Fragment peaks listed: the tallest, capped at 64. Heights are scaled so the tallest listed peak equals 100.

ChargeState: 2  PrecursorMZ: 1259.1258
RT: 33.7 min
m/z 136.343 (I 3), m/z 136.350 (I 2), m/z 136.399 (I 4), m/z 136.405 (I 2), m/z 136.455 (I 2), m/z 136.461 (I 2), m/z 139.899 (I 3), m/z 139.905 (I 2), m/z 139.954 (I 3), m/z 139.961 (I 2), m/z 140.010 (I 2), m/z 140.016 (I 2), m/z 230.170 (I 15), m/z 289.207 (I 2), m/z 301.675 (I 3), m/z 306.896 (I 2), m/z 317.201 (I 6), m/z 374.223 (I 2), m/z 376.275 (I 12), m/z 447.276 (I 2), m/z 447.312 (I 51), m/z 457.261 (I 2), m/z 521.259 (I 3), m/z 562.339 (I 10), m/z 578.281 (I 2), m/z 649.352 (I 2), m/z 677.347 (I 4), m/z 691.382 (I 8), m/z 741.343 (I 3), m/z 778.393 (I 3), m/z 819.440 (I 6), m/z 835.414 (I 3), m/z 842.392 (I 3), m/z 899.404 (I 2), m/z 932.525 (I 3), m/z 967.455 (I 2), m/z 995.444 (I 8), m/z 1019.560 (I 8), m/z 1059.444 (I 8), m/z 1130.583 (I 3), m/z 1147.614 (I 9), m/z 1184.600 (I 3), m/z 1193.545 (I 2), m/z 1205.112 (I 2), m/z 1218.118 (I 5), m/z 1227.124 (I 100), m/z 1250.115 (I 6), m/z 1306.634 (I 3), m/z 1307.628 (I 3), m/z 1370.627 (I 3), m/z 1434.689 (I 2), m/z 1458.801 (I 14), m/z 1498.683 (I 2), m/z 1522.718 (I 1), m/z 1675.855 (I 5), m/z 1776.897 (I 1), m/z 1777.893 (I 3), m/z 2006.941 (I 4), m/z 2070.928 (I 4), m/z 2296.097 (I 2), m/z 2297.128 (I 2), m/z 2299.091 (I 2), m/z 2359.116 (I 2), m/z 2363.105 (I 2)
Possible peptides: {"(+229.16)-SGM(+15.99)GYTGC(+57.02)PTIQSLQEDAK(+229.16)": "almost certain"}
Formula: C100[13C]8H175N25[15N]2O37S2
Precursor mass error: +3.1 ppm
Stretches of unproven order: P9-I11
Explained peaks:
m/z 230.170: tag ion
m/z 289.207: a1
m/z 317.201: b1
m/z 374.223: b2
m/z 376.275: y1
m/z 447.312: y2
m/z 457.261: b3-CH4SO
m/z 521.259: b3
m/z 562.339: y3
m/z 578.281: b4
m/z 677.347: b5-CH4SO
m/z 691.382: y4
m/z 741.343: b5
m/z 778.393: b6-CH4SO
m/z 819.440: y5
m/z 835.414: b7-CH4SO
m/z 842.392: b6
m/z 899.404: b7
m/z 932.525: y6
m/z 995.444: b8-CH4SO
m/z 1019.560: y7
m/z 1059.444: b8
m/z 1130.583: y8-NH3
m/z 1147.614: y8
m/z 1193.545: b10-CH4SO
m/z 1227.124: parent-CH4SO++
m/z 1250.115: parent-H2O++
m/z 1306.634: b11-CH4SO
m/z 1307.628: b11-CH4SO isotope
m/z 1370.627: b11
m/z 1434.689: b12-CH4SO
m/z 1458.801: y11
m/z 1498.683: b12
m/z 1675.855: y13
m/z 1776.897: y14
m/z 1777.893: y14 isotope
m/z 2006.941: b17-CH4SO
m/z 2070.928: b17

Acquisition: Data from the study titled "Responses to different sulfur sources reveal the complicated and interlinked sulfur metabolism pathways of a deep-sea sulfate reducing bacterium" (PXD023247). Sample: Oceanidesulfovibrio marinus. The sample: run type: fraction series; strain: CS1; material: cells. The protease used was trypsin. Setup: Q Exactive Plus, HCD.